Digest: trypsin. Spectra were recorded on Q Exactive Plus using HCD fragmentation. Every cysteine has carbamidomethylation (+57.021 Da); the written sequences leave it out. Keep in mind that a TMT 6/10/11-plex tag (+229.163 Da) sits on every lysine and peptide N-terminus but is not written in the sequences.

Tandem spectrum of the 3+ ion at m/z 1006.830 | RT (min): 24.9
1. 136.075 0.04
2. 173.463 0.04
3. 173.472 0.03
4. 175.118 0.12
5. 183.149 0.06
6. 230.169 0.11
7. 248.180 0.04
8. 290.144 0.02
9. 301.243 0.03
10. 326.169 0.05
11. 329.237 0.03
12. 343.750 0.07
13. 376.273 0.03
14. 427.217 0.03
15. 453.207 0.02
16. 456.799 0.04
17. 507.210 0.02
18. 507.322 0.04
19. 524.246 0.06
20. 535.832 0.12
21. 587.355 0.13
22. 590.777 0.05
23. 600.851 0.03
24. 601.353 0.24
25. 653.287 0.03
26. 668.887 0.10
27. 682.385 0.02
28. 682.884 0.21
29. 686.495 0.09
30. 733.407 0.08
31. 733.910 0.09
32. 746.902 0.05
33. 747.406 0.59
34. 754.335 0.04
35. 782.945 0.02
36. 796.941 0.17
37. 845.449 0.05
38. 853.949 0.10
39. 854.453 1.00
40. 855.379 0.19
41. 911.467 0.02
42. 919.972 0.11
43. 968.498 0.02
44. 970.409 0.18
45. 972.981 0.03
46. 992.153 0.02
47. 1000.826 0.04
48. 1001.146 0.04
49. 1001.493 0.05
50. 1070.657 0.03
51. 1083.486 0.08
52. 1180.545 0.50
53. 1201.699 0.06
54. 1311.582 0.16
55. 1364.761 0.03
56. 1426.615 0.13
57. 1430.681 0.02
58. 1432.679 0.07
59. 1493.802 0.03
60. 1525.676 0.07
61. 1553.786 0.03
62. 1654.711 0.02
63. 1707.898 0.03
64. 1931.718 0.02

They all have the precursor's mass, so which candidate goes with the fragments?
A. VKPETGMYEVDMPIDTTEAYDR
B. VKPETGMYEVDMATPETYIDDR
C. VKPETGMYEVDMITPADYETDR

VKPETGMYEVDMPIDTTEAYDR (A). The counts of b and y ions that match are 33 for A, 25 for B and 25 for C.

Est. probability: 99%
Ion assignments: imm(Y) 136.08, y1 175.12, tag ion 230.17, y2 290.14, a1 301.24, internal PID 326.17, b1 329.24, b2²⁺ 343.75, internal PIDT 427.22, y3 453.21, b4²⁺ 456.80, internal YEVD 507.21, b5²⁺ 507.32, y4 524.25, b6²⁺ 535.83, y10²⁺ 590.78, b7²⁺ 601.35, y5 653.29, b8²⁺ 682.88, b2 686.50, b9²⁺ 747.41, y6 754.34, b10²⁺ 796.94, b11-H2O²⁺ 845.45, b11²⁺ 854.45, y7 855.38, b12-NH3²⁺ 911.47, b12²⁺ 919.97, b13²⁺ 968.50, y8 970.41, p-H2O³⁺ 1000.83, p-NH3³⁺ 1001.15, b6 1070.66, y9 1083.49, y10 1180.55, b7 1201.70, y11 1311.58, b8 1364.76, y12 1426.62, b9 1493.80, y13 1525.68, y14 1654.71, b11 1707.90